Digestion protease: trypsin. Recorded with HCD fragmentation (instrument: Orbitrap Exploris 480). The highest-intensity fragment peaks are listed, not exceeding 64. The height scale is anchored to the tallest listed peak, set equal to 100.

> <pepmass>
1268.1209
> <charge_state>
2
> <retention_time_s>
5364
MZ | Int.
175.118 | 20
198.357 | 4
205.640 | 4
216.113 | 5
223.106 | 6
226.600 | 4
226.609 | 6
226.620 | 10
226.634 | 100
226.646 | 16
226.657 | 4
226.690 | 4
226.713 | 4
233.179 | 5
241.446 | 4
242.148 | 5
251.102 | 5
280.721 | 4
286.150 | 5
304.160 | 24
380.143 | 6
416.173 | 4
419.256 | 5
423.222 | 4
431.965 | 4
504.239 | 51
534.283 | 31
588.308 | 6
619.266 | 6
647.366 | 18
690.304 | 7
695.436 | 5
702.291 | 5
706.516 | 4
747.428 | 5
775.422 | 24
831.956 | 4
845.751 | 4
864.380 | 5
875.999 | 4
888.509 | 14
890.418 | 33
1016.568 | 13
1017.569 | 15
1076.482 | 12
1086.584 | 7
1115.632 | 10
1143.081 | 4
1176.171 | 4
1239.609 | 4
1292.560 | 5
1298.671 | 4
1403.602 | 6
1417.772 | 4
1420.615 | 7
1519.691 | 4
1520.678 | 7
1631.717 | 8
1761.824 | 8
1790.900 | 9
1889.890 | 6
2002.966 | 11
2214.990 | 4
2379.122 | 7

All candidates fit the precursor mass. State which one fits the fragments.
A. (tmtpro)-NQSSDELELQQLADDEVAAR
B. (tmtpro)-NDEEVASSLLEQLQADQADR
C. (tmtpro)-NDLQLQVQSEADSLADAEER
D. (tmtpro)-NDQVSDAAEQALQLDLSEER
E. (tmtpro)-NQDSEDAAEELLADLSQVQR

Answer: C, (tmtpro)-NDLQLQVQSEADSLADAEER.

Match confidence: 0.99
Fragment ions: y(4)+ 504.239 | y(8)+ 890.418 | b(2)+ 534.283 | y(2)+ 304.160 | b(4)+ 775.422 | y(1)+ 175.118 | b(3)+ 647.366 | b(6)+ isotope 1017.569 | b(5)+ 888.509 | b(6)+ 1016.568 | y(10)+ 1076.482 | b(7)+ 1115.632 | y(6)+ 690.304 | y(13)+ 1420.615 | y(5)+ 619.266 | b(1)+ 419.256 | y(2)-H2O+ 286.150 | a(4)+ 747.428 | y(12)+ 1292.560 | y(13)-NH3++ 702.291 | LQ internal 242.148 | y(14)+ 1519.691 | y(3)-NH3+ 416.173